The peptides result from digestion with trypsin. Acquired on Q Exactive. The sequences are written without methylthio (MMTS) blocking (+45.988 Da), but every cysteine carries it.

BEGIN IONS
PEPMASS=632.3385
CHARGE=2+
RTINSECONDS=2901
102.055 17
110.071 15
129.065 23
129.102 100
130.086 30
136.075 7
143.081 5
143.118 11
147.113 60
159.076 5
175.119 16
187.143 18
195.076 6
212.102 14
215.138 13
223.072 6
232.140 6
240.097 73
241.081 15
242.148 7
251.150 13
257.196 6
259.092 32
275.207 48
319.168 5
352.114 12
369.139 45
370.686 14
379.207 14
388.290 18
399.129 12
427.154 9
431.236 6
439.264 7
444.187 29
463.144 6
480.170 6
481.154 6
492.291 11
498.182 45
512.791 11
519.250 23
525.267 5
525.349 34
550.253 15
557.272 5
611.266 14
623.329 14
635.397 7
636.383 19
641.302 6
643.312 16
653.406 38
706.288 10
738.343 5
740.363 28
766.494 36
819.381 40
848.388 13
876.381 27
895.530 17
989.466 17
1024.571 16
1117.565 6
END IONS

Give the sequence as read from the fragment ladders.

The precursor ion (m/z 632.3385, charge 2+) has a neutral mass of 1262.662 Da.

y ions read from the C-terminal end; the starting point is water plus a proton (19.018):
y1 147.113: +128.095 = K
y2 275.207: +128.094 = K
y3 388.290: +113.083 = L/I
y4 525.349: +137.059 = H
y5 653.406: +128.057 = Q
y6 766.494: +113.088 = L/I
y7 895.530: +129.036 = E
y8 1024.571: +129.041 = E
Gap from the last y ion to MH+: 239.10 = residues left unassigned

b ions read from the N-terminal end; the starting point is a proton (1.007):
b(n) 240.097: +239.090 = residues left unassigned
b(n) 369.139: +129.042 = E
b(n) 498.182: +129.043 = E
b(n) 611.266: +113.084 = L/I
b(n) 876.381: +265.115 = a gap that fits H + Q (order open)
b(n) 989.466: +113.085 = L/I
b(n) 1117.565: +128.099 = K
Taking water and the last b ion from MH+ leaves 128.09 = K

Combined: <239.090>EELQHLKK. These steps give only the mass of each gap. Any L could be I.

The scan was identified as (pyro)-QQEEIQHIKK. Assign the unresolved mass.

(pyro)-QQ accounts for the 239.090 gap (calc. 239.091).
Peptide mass: 1262.662 Da (calculated).

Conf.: 0.99
Explained peaks:
y1-H2O+: 129.10
b2+: 240.10
y1+: 147.11
y2+: 275.21
b3+: 369.14
b4+: 498.18
y5+: 653.41
y6+: 766.49
y4+: 525.35
internal EE: 259.09
y1-NH3+: 130.09
b7+: 876.38
y5-NH3+: 636.38
y3+: 388.29
b8+: 989.47
y7+: 895.53
immonium E: 102.06
y8+: 1024.57
internal EE-H2O: 241.08
immonium H: 110.07
a2+: 212.10
internal IQH: 379.21
parent-H2O++: 623.33
b5+: 611.27
internal HI: 251.15
a7+: 848.39
b3-NH3+: 352.11
y8++: 512.79
internal IQHI: 492.29
internal IQ: 242.15
y7-H2O++: 439.26
y2-H2O+: 257.20
b4-H2O+: 480.17
b9+: 1117.57
b2-NH3+: 223.07
b4-NH3+: 481.15